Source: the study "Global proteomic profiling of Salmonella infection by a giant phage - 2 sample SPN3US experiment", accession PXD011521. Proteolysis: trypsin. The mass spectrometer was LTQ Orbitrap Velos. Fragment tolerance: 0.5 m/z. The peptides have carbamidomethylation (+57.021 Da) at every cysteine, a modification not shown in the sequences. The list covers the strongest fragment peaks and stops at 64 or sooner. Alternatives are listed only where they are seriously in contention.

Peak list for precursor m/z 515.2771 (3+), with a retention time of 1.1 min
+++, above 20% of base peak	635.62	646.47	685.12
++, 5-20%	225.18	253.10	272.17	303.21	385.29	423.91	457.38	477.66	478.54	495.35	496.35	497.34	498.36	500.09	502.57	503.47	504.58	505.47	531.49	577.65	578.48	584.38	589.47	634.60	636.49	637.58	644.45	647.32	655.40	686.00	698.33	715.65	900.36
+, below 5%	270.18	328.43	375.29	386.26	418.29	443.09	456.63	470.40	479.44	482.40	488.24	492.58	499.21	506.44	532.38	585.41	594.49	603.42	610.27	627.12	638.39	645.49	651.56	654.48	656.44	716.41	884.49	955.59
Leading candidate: [Delta:H(2)C(2)]-LLNDTDMAIIDKR (moderate, 80%)
Fragment assignments: 225.18 is a2 | 253.10 is b2 | 303.21 is y2 | 418.29 is y3 | 423.91 is y7^2+ | 482.40 is b4 | 531.49 is y4 | 532.38 is y4 iso1 | 589.47 is y10^2+ | 637.58 is y11-H2O^2+ | 644.45 is y5 | 646.47 is y11^2+ | 685.12 is b12^2+ | 698.33 is b6 | 715.65 is y6 | 900.36 is b8